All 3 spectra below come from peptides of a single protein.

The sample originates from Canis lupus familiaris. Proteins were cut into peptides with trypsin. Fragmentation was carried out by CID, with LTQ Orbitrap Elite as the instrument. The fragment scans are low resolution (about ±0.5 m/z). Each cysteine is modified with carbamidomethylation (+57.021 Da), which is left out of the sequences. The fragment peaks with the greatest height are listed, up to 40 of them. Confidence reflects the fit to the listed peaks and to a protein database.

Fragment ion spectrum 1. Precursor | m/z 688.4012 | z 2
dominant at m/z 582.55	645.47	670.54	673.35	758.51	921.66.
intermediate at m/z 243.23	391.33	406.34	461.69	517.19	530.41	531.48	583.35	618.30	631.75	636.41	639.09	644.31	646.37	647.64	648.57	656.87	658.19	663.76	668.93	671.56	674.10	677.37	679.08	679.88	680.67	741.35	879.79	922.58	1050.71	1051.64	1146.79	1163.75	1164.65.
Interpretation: VILEYIDNKLR
How sure: near certain, 99%
Alternative assignments: none
Ions assigned: 530.41 = y4; 582.55 = y9(2+); 618.30 = b5; 639.09 = y10(2+); 645.47 = y5; 646.37 = y5 isotope; 758.51 = y6; 921.66 = y7; 922.58 = y7 isotope; 1050.71 = y8; 1146.79 = y9-NH3; 1163.75 = y9; 1164.65 = y9 isotope

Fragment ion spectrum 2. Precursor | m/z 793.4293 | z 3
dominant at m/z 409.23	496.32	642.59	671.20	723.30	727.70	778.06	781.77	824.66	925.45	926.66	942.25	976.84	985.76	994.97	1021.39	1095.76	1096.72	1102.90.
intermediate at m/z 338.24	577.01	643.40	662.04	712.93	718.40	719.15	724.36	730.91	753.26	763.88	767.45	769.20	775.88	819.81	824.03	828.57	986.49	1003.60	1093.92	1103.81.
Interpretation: VLRDEGASITQLGITTNLSAYR
How sure: near certain, 99%
Alternative assignments: none
Ions assigned: 338.24 = y2; 409.23 = y3; 496.32 = y4; 577.01 = b11-H2O(2+); 642.59 = b12(2+); 662.04 = b13-H2O(2+); 671.20 = b13(2+); 718.40 = b14-H2O(2+); 723.30 = y6; 724.36 = y6 isotope; 727.70 = b14(2+); 769.20 = b15-H2O(2+); 775.88 = y14(2+); 778.06 = b15(2+); 819.81 = y15(2+) or b16-H2O(2+); 824.66 = y7; 828.57 = b8 or b16(2+); 925.45 = y8; 942.25 = b18(2+); 976.84 = b19-H2O(2+); 985.76 = b19(2+); 1021.39 = b20(2+); 1095.76 = y10; 1096.72 = y10 isotope; 1102.90 = b21(2+)

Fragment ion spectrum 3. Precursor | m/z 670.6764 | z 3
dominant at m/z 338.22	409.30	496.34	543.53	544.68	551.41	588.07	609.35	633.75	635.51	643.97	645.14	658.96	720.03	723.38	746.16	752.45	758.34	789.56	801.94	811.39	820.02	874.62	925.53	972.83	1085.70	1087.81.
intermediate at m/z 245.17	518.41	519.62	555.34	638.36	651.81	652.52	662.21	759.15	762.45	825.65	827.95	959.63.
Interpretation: DEGASITQLGITTNLSAYR
How sure: near certain, 99%
Alternative assignments: none
Ions assigned: 245.17 = b2; 338.22 = y2; 409.30 = y3; 496.34 = y4; 543.53 = b11(2+); 555.34 = b6-H2O; 609.35 = y5; 635.51 = b13-H2O(2+); 723.38 = y6; 758.34 = b15(2+); 827.95 = b17-H2O(2+); 874.62 = y17-H2O(2+); 925.53 = y8; 1085.70 = b11

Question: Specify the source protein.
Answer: Choline transporter-like protein (SLC44A4, A0A8I3NPI6).

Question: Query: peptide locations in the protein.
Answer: VLRDEGASITQLGITTNLSAYR (280-301), DEGASITQLGITTNLSAYR (283-301), VILEYIDNKLR (515-525).

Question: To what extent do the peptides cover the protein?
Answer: 33 of 765 residues; coverage 4%.